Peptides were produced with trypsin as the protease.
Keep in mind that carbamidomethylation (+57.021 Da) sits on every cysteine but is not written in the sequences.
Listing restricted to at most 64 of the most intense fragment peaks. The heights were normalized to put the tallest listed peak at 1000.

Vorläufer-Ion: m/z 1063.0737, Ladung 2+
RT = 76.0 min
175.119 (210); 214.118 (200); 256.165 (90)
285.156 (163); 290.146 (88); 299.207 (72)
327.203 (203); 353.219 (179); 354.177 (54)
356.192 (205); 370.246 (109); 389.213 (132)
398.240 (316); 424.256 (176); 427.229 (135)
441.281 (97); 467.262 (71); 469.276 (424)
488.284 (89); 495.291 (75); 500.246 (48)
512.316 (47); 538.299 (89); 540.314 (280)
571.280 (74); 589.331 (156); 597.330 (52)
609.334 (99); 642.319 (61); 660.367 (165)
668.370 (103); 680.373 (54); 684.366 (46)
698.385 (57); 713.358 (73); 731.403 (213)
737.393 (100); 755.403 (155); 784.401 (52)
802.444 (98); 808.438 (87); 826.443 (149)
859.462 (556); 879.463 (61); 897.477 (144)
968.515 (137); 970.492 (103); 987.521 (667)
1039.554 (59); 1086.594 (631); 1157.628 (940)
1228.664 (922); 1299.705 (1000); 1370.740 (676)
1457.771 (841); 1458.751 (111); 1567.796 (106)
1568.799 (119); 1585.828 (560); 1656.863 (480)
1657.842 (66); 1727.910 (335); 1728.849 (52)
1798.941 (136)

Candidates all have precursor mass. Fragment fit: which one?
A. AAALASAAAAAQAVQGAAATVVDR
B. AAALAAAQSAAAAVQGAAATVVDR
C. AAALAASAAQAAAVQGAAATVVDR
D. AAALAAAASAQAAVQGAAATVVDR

AAALAAAQSAAAAVQGAAATVVDR, option B. Matching the b and y ions to the spectrum gives 20 for A, 31 for B, 26 for C and 26 for D.

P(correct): 99%
Fragment assignments:
  175.119 y1
  290.146 y2
  389.213 y3
  488.284 y4
  589.331 y5
  660.367 y6
  731.403 y7
  802.444 y8
  859.462 y9
  987.521 y10
  1086.594 y11
  1157.628 y12
  1228.664 y13
  1299.705 y14
  1370.740 y15
  1457.771 y16
  1585.828 y17
  1656.863 y18
  1727.910 y19
  1798.941 y20
  214.118 b3
  327.203 b4
  398.240 b5
  469.276 b6
  540.314 b7
  668.370 b8
  755.403 b9
  826.443 b10
  897.477 b11
  968.515 b12
  1039.554 b13
  970.492 y10-17
  1568.799 y17-17
  737.393 b9-18
  808.438 b10-18
  879.463 b11-18
  299.207 a4
  370.246 a5
  441.281 a6
  512.316 a7
  256.165 internal-AAL
  285.156 internal-VQG
  356.192 internal-AVQG